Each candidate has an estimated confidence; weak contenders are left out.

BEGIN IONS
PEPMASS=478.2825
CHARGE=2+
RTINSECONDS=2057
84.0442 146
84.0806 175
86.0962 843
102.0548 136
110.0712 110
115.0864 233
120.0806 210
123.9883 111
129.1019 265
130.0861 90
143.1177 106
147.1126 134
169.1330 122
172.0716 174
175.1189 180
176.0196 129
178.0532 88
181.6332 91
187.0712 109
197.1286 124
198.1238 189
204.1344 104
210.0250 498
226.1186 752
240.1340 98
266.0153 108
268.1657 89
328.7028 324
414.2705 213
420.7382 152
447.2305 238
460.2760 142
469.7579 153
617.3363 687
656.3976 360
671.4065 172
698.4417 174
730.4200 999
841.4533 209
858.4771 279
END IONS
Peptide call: GNLGSLPLGK 0.99
Modified residues: none
Formula: C42H74N12O13
Precursor mass error: +0.6 ppm
Explained intensity: 23%
Cleavages seen: 5 of 9
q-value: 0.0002
Protein's organism: Mus musculus
Peak annotations:
m/z 84.08: imm K-NH3
m/z 86.10: imm L/I
m/z 129.10: y1-H2O
m/z 130.09: y1-NH3
m/z 147.11: y1
m/z 172.07: b2
m/z 204.13: y2
m/z 414.27: y4
m/z 671.41: y7

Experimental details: This sample is of Mus musculus origin. Conditions of this sample: material: keratinocytes; genotype: Cre-inducible TurboID-MAP3K1 transgenic. The proteins underwent trypsin digestion. Setup: Orbitrap Eclipse, HCD.